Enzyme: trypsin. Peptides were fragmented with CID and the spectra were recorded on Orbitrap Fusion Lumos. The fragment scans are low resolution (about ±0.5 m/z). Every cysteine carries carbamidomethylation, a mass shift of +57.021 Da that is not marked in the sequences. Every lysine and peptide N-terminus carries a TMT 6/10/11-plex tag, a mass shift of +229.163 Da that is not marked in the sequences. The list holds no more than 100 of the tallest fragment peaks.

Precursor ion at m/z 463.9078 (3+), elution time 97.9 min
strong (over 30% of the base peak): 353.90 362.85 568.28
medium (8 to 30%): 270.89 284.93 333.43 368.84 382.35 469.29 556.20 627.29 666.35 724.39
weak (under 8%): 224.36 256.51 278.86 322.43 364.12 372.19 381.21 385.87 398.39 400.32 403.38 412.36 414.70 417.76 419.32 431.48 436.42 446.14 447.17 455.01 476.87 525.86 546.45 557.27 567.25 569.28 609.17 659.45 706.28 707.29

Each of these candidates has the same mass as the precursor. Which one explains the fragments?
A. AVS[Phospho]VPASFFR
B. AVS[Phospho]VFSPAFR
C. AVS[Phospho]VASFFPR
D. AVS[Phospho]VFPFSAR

A (AVS[Phospho]VPASFFR). Per candidate, the matched b and y ions number 11 for A, 7 for B, 7 for C and 7 for D.

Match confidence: 99%
Peaks accounted for:
469.29	y3
556.20	y4
627.29	y5
724.39	y6
362.85	y6^2+
666.35	b4
417.76	b6^2+
353.90	y6-H2O^2+
403.38	y7-H2O^2+
568.28	b4-H3PO4
284.93	b4-H3PO4^2+
333.43	b5-H3PO4^2+
368.84	b6-H3PO4^2+
382.35	b5^2+ or b2-H2O
557.27	y4 13C
569.28	b4-H3PO4 13C